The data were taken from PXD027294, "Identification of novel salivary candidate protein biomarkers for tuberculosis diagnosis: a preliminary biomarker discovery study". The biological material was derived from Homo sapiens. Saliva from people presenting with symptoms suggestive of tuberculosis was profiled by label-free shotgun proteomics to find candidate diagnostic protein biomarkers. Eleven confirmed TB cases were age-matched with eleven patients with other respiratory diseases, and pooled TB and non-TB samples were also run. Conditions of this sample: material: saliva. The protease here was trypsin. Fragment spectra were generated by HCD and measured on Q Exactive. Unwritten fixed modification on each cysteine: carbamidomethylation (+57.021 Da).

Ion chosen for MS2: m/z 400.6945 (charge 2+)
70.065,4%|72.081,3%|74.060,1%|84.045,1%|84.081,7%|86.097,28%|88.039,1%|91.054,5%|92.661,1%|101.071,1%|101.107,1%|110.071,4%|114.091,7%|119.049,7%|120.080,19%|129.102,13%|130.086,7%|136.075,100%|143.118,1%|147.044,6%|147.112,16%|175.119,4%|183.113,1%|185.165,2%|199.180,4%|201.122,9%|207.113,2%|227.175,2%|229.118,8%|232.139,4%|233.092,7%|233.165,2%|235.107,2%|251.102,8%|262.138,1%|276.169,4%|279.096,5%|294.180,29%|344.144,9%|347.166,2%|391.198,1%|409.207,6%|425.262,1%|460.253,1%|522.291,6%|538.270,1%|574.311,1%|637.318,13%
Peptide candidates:
- YDLFVGS (prob. 0.55)
Peak assignments:
70.065,4% (none)|72.081,3% (immonium V)|74.060,1% (none)|84.045,1% (none)|84.081,7% (none)|86.097,28% (immonium L/I)|88.039,1% (y1-H2O)|91.054,5% (none)|92.661,1% (none)|101.071,1% (none)|101.107,1% (none)|110.071,4% (none)|114.091,7% (none)|119.049,7% (none)|120.080,19% (immonium F)|129.102,13% (none)|130.086,7% (none)|136.075,100% (immonium Y)|143.118,1% (none)|147.044,6% (none)|147.112,16% (none)|175.119,4% (none)|183.113,1% (none)|185.165,2% (none)|199.180,4% (none)|201.122,9% (internal-DL-CO)|207.113,2% (none)|227.175,2% (none)|229.118,8% (internal-DL)|232.139,4% (none)|233.092,7% (none)|233.165,2% (none)|235.107,2% (none)|251.102,8% (a2)|262.138,1% (y3)|276.169,4% (none)|279.096,5% (b2)|294.180,29% (none)|344.144,9% (none)|347.166,2% (none)|391.198,1% (y4-H2O)|409.207,6% (y4)|425.262,1% (none)|460.253,1% (none)|522.291,6% (y5)|538.270,1% (none)|574.311,1% (none)|637.318,13% (y6)